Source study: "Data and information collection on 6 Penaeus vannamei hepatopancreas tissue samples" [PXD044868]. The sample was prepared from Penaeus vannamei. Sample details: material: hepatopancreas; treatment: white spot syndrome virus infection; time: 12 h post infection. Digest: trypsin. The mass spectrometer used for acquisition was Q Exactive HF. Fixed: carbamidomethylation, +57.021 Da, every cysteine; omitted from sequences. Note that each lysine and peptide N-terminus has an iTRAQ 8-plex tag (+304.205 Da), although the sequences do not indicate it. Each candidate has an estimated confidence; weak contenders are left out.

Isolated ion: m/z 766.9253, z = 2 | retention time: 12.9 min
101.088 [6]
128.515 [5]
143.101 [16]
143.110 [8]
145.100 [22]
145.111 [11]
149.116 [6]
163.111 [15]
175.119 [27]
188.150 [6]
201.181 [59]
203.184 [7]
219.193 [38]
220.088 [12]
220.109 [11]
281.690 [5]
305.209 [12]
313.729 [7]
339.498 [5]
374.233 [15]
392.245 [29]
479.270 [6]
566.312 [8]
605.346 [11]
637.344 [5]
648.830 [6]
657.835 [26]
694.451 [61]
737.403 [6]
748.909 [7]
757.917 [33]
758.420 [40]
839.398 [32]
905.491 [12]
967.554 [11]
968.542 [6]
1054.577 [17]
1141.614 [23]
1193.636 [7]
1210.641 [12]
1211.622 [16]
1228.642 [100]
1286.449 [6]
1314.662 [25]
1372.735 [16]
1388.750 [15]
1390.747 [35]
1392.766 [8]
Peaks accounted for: y1 +R (175.119) | y3 +SK (694.451) | y6 +ASD (967.554) | y7 +S (1054.577) | y8 +S (1141.614) | b1 +S (392.245) | b2 +S (479.270) | b3 +S (566.312) | b4 +A (637.344) | b6 +SD (839.398) | precursor-H2O²⁺ (757.917) | precursor-NH3²⁺ (758.420)
Top candidate: SSSASDSKR (near certain)
Modifications: only the fixed ones | Intensity explained: 34% | Backbone bonds with an ion: 6 of 8 | From protein: Putative ribosome-binding protein 1 isoform X4 (C7M84_002150, A0A3R7N799) | Location: 80-88 | Taxon: Penaeus vannamei | Observed mass: 1531.836 Da | Residues the ladder does not order: S5-D6, S7-K8